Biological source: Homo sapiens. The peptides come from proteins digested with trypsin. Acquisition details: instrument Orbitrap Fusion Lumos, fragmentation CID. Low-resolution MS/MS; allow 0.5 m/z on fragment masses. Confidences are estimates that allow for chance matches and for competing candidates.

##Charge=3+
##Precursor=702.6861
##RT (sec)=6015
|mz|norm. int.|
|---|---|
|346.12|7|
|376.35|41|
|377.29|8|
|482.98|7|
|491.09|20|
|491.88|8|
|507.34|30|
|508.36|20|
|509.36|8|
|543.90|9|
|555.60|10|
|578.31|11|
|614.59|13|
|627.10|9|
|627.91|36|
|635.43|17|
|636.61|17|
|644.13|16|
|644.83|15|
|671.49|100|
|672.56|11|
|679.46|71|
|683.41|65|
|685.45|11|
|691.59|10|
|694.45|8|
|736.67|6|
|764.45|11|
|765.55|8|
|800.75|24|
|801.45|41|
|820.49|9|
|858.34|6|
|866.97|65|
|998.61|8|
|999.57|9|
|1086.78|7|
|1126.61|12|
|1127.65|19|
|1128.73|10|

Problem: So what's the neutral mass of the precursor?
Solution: 2105.036 Da, calculated as (m/z − 1.00728) × 3.

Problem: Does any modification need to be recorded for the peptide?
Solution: Yes, as follows: a TMT 6/10/11-plex tag on the N-terminus, carbamidomethylation on C8 and a TMT 6/10/11-plex tag on K13.

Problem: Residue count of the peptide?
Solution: Length: 13 residues.

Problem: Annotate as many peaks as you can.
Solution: 376.35 y1 +K(tmt), 507.34 y2 +M, 820.49 y5 +GQQ, 764.45 b4, 998.61 b6 +SF, 1126.61 b7 +Q, 644.13 b8^2+ +C(cam), 800.75 b11^2+ +GQQ, 491.09 y6^2+ or b6-18^2+, 635.43 y3 or b3, 377.29 y1 isotope

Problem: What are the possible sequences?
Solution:
- (tmt)-LEYESFQC(cam)GQQMK(tmt) (99%)

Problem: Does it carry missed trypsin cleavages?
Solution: It has none.

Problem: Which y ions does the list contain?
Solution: y1, y2 and y5.

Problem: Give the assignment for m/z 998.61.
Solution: Ion b6 is the peak at m/z 998.61: the first 6 residues (LEYESF), charge 1+.

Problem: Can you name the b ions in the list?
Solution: b4, b6, b7, b8 and b11.